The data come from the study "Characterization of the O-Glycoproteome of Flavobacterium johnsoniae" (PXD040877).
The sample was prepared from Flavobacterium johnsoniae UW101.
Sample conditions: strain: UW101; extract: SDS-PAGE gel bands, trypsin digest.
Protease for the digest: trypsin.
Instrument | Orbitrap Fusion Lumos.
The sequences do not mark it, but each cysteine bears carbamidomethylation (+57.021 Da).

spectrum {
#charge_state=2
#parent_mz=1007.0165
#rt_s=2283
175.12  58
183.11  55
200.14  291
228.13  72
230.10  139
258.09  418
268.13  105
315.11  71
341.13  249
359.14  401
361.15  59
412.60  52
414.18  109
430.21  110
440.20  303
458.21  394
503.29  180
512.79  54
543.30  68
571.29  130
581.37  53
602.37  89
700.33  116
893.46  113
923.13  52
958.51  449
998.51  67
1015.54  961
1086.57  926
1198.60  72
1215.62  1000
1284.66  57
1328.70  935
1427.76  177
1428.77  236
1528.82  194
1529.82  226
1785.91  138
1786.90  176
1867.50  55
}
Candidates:
1. NIPCTVIEAGPCVVTQVR (0.99)
Modified residues: only the fixed ones
Chemical formula: C85H145N25O27S2
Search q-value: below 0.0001
Neutral mass: 2012.018 Da
Order not shown by the fragments: N1-I2, P3-C4, P11-V13, T15-V17
Peak assignments: y11 = 1215.62; y9 = 1015.54; y12 = 1328.70; y10 = 1086.57; y8 = 958.51; int PC = 258.09; int PCT = 359.14; int PCTV = 458.21; a2 = 200.14; int PCT-H2O = 341.13; y13 M+1 = 1428.77; y14 M+1 = 1529.82; y14 = 1528.82; y4 = 503.29; y13 = 1427.76; y16 M+1 = 1786.90; int PC-CO = 230.10; y16 = 1785.91; int PCTVI = 571.29; int PCTVIE = 700.33; y16++ = 893.46; int GPCV = 414.18; y5 = 602.37; b2 = 228.13; int GPC = 315.11; int CTV = 361.15; y1 = 175.12